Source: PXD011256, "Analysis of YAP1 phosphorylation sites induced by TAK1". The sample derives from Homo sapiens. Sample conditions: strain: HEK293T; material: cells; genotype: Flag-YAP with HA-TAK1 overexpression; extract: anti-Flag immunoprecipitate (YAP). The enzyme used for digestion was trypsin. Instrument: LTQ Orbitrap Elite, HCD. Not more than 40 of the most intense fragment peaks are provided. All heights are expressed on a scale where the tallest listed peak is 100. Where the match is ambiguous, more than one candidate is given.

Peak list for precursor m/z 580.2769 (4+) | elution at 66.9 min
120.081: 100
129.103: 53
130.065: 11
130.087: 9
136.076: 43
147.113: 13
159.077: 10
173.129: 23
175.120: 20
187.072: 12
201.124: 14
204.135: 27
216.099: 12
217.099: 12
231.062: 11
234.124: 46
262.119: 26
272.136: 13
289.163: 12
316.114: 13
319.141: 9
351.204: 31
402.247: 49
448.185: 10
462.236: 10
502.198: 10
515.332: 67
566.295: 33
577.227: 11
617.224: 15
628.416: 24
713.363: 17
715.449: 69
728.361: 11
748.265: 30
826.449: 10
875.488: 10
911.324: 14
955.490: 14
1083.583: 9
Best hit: NFGEEVDDESLKELFSQFGK
Reliability: 99%
Calculated mass: 2317.0750 Da
Backbone bonds with an ion: 12 of 19
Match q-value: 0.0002
Organism: Homo sapiens
Neutral mass: 2317.078 Da
Fragment assignments: 147.11: y1; 204.14: y2; 351.20: y3; 566.30: y5; 713.36: y6; 826.45: y7; 955.49: y8; 1083.58: y9; 262.12: b2; 319.14: b3; 448.19: b4; 577.23: b5; 129.10: y1-H2O; 130.09: y1-NH3; 462.24: y4-NH3; 234.12: a2; 159.08: GE-CO internal; 173.13: SL-CO internal; 187.07: GE internal; 201.12: SL internal; 216.10: SQ internal; 231.06: DD internal; 316.11: GEE internal; 120.08: Imm-F